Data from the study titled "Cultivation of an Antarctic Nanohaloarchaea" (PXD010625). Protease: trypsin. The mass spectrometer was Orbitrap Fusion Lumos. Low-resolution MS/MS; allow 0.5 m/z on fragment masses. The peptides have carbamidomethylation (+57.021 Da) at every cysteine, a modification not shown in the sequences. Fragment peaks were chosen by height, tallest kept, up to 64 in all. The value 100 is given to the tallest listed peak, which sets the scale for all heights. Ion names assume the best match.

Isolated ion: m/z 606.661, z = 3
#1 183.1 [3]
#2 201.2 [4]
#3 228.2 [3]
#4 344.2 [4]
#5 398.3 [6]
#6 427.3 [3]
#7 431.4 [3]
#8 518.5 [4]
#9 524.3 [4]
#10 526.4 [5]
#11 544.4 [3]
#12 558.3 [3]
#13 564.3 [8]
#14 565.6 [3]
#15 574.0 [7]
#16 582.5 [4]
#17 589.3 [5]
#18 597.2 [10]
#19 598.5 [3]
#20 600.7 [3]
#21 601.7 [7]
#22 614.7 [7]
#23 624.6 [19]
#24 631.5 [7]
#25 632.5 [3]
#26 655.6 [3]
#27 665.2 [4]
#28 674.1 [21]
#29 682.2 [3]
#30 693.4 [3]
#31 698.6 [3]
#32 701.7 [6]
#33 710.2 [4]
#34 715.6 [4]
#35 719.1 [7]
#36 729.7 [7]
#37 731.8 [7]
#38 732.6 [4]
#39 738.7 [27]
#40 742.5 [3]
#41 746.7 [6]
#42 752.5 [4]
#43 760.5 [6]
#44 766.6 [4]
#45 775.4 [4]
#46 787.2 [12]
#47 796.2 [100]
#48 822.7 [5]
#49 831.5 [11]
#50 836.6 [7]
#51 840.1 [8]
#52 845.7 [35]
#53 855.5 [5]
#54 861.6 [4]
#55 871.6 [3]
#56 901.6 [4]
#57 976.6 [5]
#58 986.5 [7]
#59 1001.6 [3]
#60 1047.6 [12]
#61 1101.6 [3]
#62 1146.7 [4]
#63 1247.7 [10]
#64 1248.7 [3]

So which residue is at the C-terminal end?
K (lysine).

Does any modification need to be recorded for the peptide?
Modifications to report: none.

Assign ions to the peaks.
{"y7": 861.6, "y8 +D": 976.6, "y9 +A": 1047.6, "y9^2+": 524.3, "y10 +V": 1146.7, "y10^2+": 574.0, "y11 +T": 1247.7, "y11^2+": 624.6, "y12^2+ +V": 674.1, "y13^2+ +E": 738.7, "y14^2+ +D": 796.2, "y15^2+ +V": 845.7, "b15^2+ or y14-H2O^2+": 787.2, "y11 iso1": 1248.7}

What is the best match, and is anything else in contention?
#1 GAVDEVTVADKKVEMVK (prob. 99%)

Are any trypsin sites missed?
The sequence shows 2: after K11 and K12.

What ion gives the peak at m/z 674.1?
The peak at m/z 674.1 is y12^2+: the last 12 residues (VTVADKKVEMVK), charge 2+.